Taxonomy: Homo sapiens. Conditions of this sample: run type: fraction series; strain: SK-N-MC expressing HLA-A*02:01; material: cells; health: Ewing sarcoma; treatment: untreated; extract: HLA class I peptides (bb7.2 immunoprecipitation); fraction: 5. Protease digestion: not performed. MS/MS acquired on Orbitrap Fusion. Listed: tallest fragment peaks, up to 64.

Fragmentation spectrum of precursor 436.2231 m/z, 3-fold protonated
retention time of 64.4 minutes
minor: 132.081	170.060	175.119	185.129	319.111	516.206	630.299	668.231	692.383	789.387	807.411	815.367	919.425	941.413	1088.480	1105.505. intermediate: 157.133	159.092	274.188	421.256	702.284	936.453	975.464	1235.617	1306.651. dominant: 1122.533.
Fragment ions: {"a2": 157.133, "W immonium": 159.092, "b2": 185.129, "y3": 421.256, "internal EDRD": 516.206, "y5": 692.383, "y6": 807.411, "y7-NH3": 919.425, "y7": 936.453, "y8-NH3": 1105.505, "y8": 1122.533, "y9": 1235.617, "precursor": 1306.651}
Leading candidate: ALWEDRDVRF 0.99
Mods: none; Elemental formula: C59H87N17O17; Calculated mass: 1305.6466 Da; Precursor error: +0.7 ppm; From protein: BBSome complex member BBS5 (BBS5, Q8N3I7); Organism: Homo sapiens; Precursor neutral mass: 1305.647 Da; Order not fixed by the main ion series: R6-D7, V8-F10